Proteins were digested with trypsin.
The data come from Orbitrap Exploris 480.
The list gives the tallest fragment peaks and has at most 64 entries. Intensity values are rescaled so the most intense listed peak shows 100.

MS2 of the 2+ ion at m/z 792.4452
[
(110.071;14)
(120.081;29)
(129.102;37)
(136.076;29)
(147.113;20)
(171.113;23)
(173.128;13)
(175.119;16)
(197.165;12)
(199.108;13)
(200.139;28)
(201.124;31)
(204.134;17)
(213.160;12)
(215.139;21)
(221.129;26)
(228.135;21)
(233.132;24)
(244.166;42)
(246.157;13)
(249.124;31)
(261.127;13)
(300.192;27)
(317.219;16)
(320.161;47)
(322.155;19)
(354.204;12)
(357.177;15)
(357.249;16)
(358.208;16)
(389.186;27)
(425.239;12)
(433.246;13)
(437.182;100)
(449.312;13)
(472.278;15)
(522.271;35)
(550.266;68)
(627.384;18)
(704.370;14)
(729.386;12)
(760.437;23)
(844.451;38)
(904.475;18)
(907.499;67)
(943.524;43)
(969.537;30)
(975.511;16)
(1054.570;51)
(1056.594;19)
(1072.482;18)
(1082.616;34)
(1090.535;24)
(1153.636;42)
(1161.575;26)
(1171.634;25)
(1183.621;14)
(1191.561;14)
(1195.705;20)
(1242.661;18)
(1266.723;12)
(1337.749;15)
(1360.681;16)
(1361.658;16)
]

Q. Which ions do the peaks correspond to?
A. y1 = 147.113; y2 = 244.166; y3 = 358.208; y6 = 627.384; y9 = 969.537; y10 = 1082.616; y11 = 1195.705; b2 = 261.127; b3 = 389.186; y1-18 = 129.102; a2 = 233.132

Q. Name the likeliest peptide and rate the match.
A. M[Oxidation]LQLLDQVGIVNPK
Reliability: 99%